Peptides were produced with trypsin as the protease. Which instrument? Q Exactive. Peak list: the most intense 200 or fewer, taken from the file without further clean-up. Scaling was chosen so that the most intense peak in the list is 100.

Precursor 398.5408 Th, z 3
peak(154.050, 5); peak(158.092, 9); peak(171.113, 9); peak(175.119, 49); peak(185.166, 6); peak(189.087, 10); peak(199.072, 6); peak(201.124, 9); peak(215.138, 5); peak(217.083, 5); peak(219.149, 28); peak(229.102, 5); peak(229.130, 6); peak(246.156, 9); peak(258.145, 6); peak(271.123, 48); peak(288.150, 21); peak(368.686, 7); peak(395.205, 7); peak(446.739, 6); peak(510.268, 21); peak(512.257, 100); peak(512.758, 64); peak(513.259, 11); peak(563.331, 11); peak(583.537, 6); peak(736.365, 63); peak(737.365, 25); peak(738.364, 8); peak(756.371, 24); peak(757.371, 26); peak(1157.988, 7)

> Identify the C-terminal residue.
Arginine [R].

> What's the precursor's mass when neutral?
With 1.00728 as the proton mass, (m/z − 1.00728) × 3 = 1192.601 Da.

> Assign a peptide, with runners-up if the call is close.
GIMRPETYAR, 99%

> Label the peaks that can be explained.
158.092 -> y1-NH3 | 171.113 -> b2 | 175.119 -> y1 | 229.130 -> y2-NH3 | 246.156 -> y2 | 288.150 -> internal MR | 368.686 -> y6^2+ | 446.739 -> y7^2+ | 510.268 -> y4 | 512.257 -> y8^2+ | 512.758 -> y8^2+ 13C | 513.259 -> y8^2+ 13C2 | 736.365 -> y6 | 737.365 -> y6 13C | 738.364 -> y6 13C2

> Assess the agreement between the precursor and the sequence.
Taking 398.5414 as the calculated m/z, the error equals -1.4 ppm.

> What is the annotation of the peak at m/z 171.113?
Ion b2 is the peak at m/z 171.113: the first 2 residues (GI), charge 1+.

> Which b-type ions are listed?
b2.